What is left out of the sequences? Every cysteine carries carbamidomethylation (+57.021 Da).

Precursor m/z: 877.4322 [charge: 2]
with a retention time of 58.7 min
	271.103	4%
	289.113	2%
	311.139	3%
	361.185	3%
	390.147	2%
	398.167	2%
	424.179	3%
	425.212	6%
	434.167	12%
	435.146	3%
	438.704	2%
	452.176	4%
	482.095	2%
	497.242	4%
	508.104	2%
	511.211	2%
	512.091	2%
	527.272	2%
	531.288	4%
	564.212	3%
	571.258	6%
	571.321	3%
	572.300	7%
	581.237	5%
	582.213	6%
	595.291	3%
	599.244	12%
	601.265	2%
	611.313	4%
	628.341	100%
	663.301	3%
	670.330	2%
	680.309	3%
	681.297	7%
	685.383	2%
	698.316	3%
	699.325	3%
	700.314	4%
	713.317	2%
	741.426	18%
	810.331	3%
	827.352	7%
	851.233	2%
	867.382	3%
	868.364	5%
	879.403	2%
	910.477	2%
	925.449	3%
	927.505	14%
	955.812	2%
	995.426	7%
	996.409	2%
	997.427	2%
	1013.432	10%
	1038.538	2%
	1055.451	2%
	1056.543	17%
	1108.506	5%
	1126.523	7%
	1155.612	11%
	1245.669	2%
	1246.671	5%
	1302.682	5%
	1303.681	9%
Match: no confident match
Observed mass: 1752.850 Da

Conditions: This sample is of Homo sapiens origin. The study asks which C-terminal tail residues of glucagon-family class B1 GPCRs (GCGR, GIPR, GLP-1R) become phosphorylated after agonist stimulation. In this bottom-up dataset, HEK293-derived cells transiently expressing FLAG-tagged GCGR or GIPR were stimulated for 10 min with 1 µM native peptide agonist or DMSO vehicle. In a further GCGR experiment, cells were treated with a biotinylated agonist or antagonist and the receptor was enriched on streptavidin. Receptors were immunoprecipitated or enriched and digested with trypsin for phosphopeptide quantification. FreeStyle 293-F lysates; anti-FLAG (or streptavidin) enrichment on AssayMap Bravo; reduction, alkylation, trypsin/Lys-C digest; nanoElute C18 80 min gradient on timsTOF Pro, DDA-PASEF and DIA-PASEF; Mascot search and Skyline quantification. Sample details: strain: FreeStyle 293-F; material: cells; treatment: glucagon (1-29); dose: 1 µM; time: 10 min. Protein digestion was performed with trypsin.